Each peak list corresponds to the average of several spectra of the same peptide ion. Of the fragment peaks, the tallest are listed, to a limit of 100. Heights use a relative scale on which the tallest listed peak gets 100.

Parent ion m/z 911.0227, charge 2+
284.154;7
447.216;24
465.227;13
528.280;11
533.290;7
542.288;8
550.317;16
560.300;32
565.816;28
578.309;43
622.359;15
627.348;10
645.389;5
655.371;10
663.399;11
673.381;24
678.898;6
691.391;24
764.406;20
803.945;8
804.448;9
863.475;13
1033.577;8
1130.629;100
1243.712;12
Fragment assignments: 528.280: y5, 627.348: y6 +V, 764.406: y7 +H, 863.475: y8 +V, 1033.577: y10 +GL, 1130.629: y11 +P, 565.816: y11++, 1243.712: y12 +L, 622.359: y12++, 678.898: y13++ +L, 803.945: y15++ +SY, 465.227: b4, 578.309: b5 +L, 691.391: b6 +L, 284.154: b3-H2O, 447.216: b4-H2O, 560.300: b5-H2O, 673.381: b6-H2O, 550.317: a5, 663.399: a6, 804.448: y15++ 13C
First choice: TLSYLLPGLVHVGAQPR - 99%
Modified residues: none; Calculated mass: 1820.0309 Da; Backbone bonds with an ion: 9 of 16

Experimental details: Taxonomy: Zea mays. Fragmented by CID.